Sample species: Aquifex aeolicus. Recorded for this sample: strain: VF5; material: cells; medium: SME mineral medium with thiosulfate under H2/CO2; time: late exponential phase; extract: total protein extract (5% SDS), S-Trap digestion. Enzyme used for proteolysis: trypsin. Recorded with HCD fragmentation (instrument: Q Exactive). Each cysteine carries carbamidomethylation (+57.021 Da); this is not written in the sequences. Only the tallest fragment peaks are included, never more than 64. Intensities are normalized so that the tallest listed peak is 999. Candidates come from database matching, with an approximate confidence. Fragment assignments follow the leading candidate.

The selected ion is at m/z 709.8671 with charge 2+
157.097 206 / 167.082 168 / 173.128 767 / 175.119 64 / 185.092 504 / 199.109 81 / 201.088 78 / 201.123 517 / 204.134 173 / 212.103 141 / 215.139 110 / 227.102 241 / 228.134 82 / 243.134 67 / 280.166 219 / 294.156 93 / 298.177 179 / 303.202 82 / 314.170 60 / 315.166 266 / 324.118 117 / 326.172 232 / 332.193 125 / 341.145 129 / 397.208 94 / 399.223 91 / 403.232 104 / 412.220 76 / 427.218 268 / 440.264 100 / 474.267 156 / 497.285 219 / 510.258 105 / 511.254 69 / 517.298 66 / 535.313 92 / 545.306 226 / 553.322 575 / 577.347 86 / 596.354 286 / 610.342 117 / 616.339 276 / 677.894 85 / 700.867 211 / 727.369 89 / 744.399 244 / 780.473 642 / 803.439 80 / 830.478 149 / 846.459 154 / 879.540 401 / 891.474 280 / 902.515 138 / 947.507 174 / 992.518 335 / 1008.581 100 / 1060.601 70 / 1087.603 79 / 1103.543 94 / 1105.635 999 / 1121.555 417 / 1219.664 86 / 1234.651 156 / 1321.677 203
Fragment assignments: 332.193 [y3], 403.232 [y4], 474.267 [y5], 545.306 [y6], 616.339 [y7], 744.399 [y8], 891.474 [y9], 992.518 [y10], 1121.555 [y11], 1234.651 [y12], 1321.677 [y13], 185.092 [b2], 298.177 [b3], 427.218 [b4], 201.123 [y2-17], 315.166 [y3-17], 727.369 [y8-17], 1103.543 [y11-18], 167.082 [b2-18], 280.166 [b3-18], 510.258 [b5-18], 157.097 [a2], 399.223 [a4], 700.867 [p-18^2], 215.139 [internal IE-28], 243.134 [internal IE]
Putative peptide: PSIETFQAAAANAK 0.99
PTMs: none
Chemical formula: C62H99N17O21
Calculated monoisotopic mass: 1417.7201 Da
Intensity explained: 44%
Bonds covered: 11 of 13
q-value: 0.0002
Protein match: Phosphate-binding protein (pstS, O67815)
Position in protein: 240-253
Measured neutral mass: 1417.720 Da
Residues whose order the peaks leave open: N12-K14